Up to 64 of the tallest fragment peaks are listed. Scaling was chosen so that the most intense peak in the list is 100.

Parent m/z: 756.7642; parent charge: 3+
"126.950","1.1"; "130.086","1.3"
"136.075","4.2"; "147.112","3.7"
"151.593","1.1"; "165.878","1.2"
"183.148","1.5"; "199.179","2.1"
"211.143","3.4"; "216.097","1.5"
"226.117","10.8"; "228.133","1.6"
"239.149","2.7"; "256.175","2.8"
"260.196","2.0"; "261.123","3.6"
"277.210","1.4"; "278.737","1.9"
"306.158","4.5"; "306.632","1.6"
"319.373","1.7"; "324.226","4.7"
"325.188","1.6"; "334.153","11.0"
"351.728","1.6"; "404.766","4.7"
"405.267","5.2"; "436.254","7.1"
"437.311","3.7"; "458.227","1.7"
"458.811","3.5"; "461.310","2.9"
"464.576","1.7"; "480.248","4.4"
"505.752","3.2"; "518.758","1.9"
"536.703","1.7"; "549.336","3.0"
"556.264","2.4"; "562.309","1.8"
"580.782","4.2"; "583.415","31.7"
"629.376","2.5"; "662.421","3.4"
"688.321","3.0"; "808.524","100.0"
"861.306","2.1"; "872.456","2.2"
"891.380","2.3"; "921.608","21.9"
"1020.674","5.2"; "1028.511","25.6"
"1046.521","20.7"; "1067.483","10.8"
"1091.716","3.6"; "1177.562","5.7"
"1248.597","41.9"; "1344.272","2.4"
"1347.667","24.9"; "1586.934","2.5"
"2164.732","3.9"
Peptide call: VRPYIQDSSMAVLPQPILLK
Confidence in the match: 99%
Elemental formula: C104H174N26O28S | Matched intensity: 80% | Cleavages seen: 12 of 19 | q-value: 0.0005 | Measured neutral mass: 2267.271 Da | Order taken from the database: V1-R2, P3-I5, Q6-D7, P14-Q15, P16-L18
Peak annotations: 147.112 = y1, 260.196 = y2, 583.415 = y5, 808.524 = y7, 404.766 = y7++, 921.608 = y8, 461.310 = y8++, 1020.674 = y9, 1091.716 = y10, 256.175 = b2, 629.376 = b5, 872.456 = b7, 480.248 = b8++, 1046.521 = b9, 1177.562 = b10, 1248.597 = b11, 1347.667 = b12, 130.086 = y1-NH3, 239.149 = b2-NH3, 1028.511 = b9-H2O, 183.148 = internal-LP-CO, 211.143 = internal-LP, 226.117 = internal-PQ, 261.123 = internal-PY, 324.226 = internal-PIL, 436.254 = internal-LPQP, 437.311 = internal-PILL, 549.336 = internal-PQPIL, 662.421 = internal-PQPILL, 136.075 = immonium Y

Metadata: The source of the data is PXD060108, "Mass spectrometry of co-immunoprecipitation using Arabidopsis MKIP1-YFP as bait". Sample origin: Arabidopsis thaliana. Soluble leaf proteins immunoprecipitated with anti-YFP µMACS beads; TCA precipitation, microwave trypsin digestion, optional Phoenix cleanup; nanoAcquity C18 90-min gradient, Q Exactive DDA top12 HCD; MaxQuant. Sample conditions: strain: Col-0; extract: anti-YFP co-immunoprecipitate. Cleaved with trypsin. The measurements were made on Q Exactive. Note that fragments of known charge are reported as if singly charged.